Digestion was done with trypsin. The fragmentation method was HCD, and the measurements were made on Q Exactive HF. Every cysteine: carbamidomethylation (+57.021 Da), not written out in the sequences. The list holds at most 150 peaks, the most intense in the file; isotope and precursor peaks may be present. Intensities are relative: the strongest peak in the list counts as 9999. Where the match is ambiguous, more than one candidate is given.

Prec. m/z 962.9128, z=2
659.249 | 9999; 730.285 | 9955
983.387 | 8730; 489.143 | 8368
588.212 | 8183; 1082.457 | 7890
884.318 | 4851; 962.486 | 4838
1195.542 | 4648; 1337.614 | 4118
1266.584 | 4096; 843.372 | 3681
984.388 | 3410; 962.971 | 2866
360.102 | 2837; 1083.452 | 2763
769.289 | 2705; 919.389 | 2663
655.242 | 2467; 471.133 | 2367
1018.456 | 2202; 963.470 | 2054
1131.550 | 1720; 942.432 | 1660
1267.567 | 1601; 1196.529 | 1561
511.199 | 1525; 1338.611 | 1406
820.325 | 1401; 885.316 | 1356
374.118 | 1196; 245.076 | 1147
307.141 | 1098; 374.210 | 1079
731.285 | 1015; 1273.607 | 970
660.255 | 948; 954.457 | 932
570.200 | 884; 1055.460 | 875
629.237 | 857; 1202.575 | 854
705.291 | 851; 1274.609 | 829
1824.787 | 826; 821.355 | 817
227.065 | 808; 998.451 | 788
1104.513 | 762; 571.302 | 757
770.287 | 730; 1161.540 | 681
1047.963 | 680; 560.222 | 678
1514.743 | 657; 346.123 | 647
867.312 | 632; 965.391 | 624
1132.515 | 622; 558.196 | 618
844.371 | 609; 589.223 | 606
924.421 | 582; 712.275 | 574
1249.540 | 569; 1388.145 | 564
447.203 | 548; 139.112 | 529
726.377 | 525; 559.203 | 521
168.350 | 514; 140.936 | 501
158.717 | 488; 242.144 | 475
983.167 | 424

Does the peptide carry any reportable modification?
The answer is yes: oxidation on M16.

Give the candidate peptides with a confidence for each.
  GDEDIEALVVDNGSGM[Oxidation]CK - fairly confident

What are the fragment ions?
307.141  y2
511.199  y4
655.242  y6
769.289  y7
884.318  y8
983.387  y9
1082.457  y10
1195.542  y11
1266.584  y12
659.249  b6
730.285  b7
843.372  b8
942.432  b9
447.203  y4-CH4SO
705.291  y7-CH4SO
820.325  y8-CH4SO
919.389  y9-CH4SO
965.391  y9-H2O
1018.456  y10-CH4SO
1202.575  y12-CH4SO
1249.540  y12-NH3
712.275  b7-H2O
924.421  b9-H2O
227.065  internal-DE-H2O
245.076  internal-DE
360.102  internal-DED
660.255  b6 isotope
731.285  b7 isotope
770.287  y7 isotope
844.371  b8 isotope
885.316  y8 isotope
984.388  y9 isotope
1083.452  y10 isotope